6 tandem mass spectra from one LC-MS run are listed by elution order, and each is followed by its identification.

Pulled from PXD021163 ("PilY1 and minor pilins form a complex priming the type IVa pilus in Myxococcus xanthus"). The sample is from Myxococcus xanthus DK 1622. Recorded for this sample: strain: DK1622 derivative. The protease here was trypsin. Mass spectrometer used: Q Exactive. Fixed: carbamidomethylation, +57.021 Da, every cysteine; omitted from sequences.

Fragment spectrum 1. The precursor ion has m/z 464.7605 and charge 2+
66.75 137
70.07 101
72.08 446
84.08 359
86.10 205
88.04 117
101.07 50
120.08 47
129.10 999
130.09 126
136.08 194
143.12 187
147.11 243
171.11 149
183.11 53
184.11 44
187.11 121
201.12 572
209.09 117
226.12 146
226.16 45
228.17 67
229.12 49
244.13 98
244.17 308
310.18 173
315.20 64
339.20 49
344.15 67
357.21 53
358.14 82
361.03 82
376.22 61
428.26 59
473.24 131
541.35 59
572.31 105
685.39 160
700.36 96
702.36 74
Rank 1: DKLVYYK (0.99)
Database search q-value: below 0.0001
Order taken from the database: D1-K2
Peak labels:
72.08	imm. V
84.08	imm. K-NH3
86.10	imm. L/I
88.04	a1
129.10	y1-H2O
130.09	y1-NH3
136.08	imm. Y
147.11	y1
226.12	b2-H2O
244.13	b2
310.18	y2
339.20	b3-H2O
357.21	b3
376.22	int(LVY)
473.24	y3
572.31	y4
685.39	y5

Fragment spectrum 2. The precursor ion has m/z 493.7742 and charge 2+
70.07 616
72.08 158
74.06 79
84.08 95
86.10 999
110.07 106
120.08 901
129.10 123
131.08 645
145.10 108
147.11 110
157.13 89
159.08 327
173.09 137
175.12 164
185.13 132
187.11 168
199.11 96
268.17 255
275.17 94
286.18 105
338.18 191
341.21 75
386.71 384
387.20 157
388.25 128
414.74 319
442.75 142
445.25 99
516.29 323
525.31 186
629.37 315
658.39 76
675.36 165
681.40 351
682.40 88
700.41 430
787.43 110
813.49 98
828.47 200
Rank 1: SAFGVHLGAK (0.99)
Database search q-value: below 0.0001
Order taken from the database: S1-A2, G4-V5, G8-A9
Peak labels:
72.08	imm. V
84.08	imm. K-NH3
86.10	imm. L/I
110.07	imm. H
120.08	imm. F
129.10	y1-H2O
131.08	a2
147.11	y1
159.08	b2
275.17	y3
341.21	y7(2+)
388.25	y4
414.74	y8(2+)
525.31	y5
681.40	y7
828.47	y8
Looks chimeric with: ATIALAQAAR, 2+, precursor 493.29. Ions: b2 173.09, y1 175.12, b3 286.18, y4 445.25, y5 516.29, y6 629.37, y7 700.41, y8 813.49

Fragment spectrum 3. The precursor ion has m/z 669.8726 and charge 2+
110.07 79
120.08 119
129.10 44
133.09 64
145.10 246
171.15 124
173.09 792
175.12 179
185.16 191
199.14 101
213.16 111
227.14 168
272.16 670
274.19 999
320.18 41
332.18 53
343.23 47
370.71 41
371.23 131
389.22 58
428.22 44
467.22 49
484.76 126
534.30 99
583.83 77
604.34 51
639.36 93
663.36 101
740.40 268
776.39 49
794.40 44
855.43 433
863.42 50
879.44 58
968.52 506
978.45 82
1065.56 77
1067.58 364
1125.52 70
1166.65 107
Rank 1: TAVVLDTHLDVR (0.99)
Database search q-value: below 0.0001
Order taken from the database: T1-A2, H8-L9
Peak labels:
110.07	imm. H
145.10	a2
171.15	int(VV-CO)
173.09	b2
175.12	y1
199.14	int(VV)
272.16	b3
274.19	y2
343.23	a4
370.71	y6(2+)
371.23	b4
389.22	y3
428.22	y7(2+)
467.22	int(LDTH)
484.76	y8(2+)
534.30	y9(2+)
583.83	y10(2+)
639.36	y5
740.40	y6
855.43	y7
968.52	y8
1065.56	b10
1067.58	y9
1166.65	y10
Looks chimeric with: VLFDSGDASISAR, 2+, precursor 669.34. Ions: b2 213.16, y6 604.34, y8 776.39, y9 863.42, y10 978.45, y11 1125.52

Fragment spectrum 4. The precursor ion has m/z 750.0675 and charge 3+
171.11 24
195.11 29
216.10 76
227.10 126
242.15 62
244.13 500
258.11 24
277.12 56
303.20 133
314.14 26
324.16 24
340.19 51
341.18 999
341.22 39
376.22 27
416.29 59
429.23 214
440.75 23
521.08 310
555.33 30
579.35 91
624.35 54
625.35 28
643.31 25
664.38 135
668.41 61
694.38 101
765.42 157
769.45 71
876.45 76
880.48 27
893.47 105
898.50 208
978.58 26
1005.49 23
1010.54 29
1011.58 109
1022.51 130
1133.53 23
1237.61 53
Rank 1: KLNAQLTELSQEQADYIGVK (0.99)
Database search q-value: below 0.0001
Order taken from the database: K1-Q5, S10-Q11, G18-K20
Peak labels:
303.20	y3
314.14	int(NAQ)
376.22	b7-H2O(2+)
416.29	y4
440.75	b8-H2O(2+)
555.33	b5
579.35	y5
668.41	b6
694.38	y6
765.42	y7
769.45	b7
876.45	y8-NH3
880.48	b8-H2O
893.47	y8
898.50	b8
1005.49	y9-NH3
1011.58	b9
1022.51	y9
1133.53	y10-NH3
1237.61	y11

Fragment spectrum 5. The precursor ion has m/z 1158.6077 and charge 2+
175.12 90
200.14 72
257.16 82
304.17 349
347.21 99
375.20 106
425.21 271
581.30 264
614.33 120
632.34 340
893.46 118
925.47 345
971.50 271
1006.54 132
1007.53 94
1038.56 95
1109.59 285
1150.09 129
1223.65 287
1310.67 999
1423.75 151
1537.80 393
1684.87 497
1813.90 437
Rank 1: VFGAKEFNISNALSASVGVSYR (0.99)
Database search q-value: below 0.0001
Order taken from the database: V1-G3, S14-V17, G18-V19, S20-Y21
Peak labels:
175.12	y1
200.14	int(AK)
257.16	int(GAK)
304.17	b3
347.21	a4
375.20	b4
425.21	y3
581.30	y5
614.33	b6-H2O
632.34	b6
893.46	b8
925.47	y9
971.50	y18(2+)
1006.54	b9
1038.56	y10
1109.59	y11
1150.09	p-NH3(2+)
1223.65	y12
1310.67	y13
1423.75	y14
1537.80	y15
1684.87	y16
1813.90	y17

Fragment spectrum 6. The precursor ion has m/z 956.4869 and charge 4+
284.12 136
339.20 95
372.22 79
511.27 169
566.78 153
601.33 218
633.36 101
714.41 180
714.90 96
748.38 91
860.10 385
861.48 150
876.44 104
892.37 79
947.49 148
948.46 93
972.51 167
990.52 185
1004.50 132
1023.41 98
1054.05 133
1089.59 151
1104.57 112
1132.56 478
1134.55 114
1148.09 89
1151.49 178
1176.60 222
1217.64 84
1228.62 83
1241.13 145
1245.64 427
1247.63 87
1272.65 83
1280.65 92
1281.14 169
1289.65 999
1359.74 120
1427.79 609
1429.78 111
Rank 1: IKEVYDGAAGQLPEGSTYEQMKPQIVEFLTQQPK (0.99)
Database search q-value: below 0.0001
Order taken from the database: I1-Y5, G7-A8, E19-K22, P23-I25, T30-Q31, Q32-K34
Peak labels:
284.12	int(PEG)
339.20	int(QLP)
372.22	y3
566.78	b11(2+)
601.33	y5
633.36	b5
714.41	y6
748.38	b6
860.10	y22(3+)
861.48	y7
876.44	b8
947.49	b9
972.51	y16(2+)
990.52	y8
1004.50	b10
1054.05	y17(2+)
1089.59	y9
1104.57	y18(2+)
1132.56	b11
1148.09	y19(2+)
1176.60	y20(2+)
1228.62	b12-NH3
1241.13	y21(2+)
1245.64	b12
1280.65	y22-H2O(2+)
1281.14	y22-NH3(2+)
1289.65	y22(2+)
1427.79	y12